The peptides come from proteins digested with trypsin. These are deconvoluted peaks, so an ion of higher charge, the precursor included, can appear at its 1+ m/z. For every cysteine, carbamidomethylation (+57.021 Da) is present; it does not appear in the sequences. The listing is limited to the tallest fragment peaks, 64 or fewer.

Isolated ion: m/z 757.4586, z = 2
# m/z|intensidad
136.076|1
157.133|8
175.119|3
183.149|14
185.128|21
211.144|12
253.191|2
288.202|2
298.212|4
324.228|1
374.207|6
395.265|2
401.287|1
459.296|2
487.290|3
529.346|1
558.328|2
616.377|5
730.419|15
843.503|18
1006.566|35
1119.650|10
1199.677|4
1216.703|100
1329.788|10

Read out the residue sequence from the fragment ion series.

With a charge of 2+, the precursor at m/z 757.4586 amounts to 1512.903 Da as a neutral molecule.

Beginning at water plus a proton (19.018), read the y ions from the C-terminus:
y1 175.119: +156.101 = R
y2 288.202: +113.083 = L/I
y3 401.287: +113.085 = L/I
y4 529.346: +128.059 = Q
y5 616.377: +87.031 = S
y6 730.419: +114.042 = N
y7 843.503: +113.084 = L/I
y8 1006.566: +163.063 = Y
y9 1119.650: +113.084 = L/I
y10 1216.703: +97.053 = P
y11 1329.788: +113.085 = L/I
Last y ion to MH+: 184.12 = possibly A + L/I (order not shown)

b series, read from the N-terminus, starting from a proton (1.007):
b2 185.128: +184.121 = possibly A + L/I (order not shown)
b3 298.212: +113.084 = L/I
b4 395.265: +97.053 = P

Putting the steps together: {184.121}LPLYLNSQLLR. This is not a full sequence. L = Leu or Ile.

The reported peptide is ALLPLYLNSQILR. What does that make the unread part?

The gap of 184.121 is AL, calculated 184.121.
Its calculated mass is 1512.903 Da, and the precursor gives 1512.903.

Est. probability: 99%
Assignments: 136.076 Y immonium, 157.133 a2, 175.119 y1, 183.149 int(LP-CO), 185.128 b2, 211.144 int(LP), 288.202 y2, 298.212 b3, 324.228 int(LLP), 374.207 int(PLY), 395.265 b4, 401.287 y3, 487.290 int(LPLY), 529.346 y4, 616.377 y5, 730.419 y6, 843.503 y7, 1006.566 y8, 1119.650 y9, 1199.677 y10-NH3, 1216.703 y10, 1329.788 y11